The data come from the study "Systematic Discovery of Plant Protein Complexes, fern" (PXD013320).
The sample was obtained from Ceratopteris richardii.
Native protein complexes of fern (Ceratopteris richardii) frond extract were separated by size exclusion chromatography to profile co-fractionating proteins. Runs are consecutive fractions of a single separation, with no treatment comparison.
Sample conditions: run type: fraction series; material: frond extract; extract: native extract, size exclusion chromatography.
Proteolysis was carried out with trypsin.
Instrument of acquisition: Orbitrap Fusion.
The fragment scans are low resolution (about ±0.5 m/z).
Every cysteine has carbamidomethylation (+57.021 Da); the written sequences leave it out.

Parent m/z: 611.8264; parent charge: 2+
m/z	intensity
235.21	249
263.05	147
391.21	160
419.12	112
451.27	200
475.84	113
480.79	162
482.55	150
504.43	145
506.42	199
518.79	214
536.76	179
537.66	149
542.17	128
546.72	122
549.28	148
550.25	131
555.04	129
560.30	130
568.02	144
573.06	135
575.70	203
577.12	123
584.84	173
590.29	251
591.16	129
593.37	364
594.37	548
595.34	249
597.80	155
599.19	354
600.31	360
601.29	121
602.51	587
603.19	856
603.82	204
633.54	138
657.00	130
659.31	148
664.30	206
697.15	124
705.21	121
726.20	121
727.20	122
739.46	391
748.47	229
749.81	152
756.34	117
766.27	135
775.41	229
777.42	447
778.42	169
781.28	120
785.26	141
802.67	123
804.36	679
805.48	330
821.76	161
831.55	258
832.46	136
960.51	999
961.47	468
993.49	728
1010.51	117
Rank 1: YVGVGNEPFLK, firm, 98%
Elemental formula: C58H87N13O16; Calculated monoisotopic mass: 1221.6394 Da; Matched intensity: 32%; Taxon: Ceratopteris richardii; Neutral mass: 1221.638 Da; Residues the ladder does not order: Y1-V2, G3-V4, G5-N6, P8-K11
Annotated peaks:
mz,ion
235.21,a2
263.05,b2
391.21,a4
419.12,b4
480.79,y9++
504.43,y4
590.29,b6
591.16,b6 M+1
603.19,parent-H2O++
633.54,y5
804.36,y7
805.48,y7 M+1
960.51,y9
961.47,y9 M+1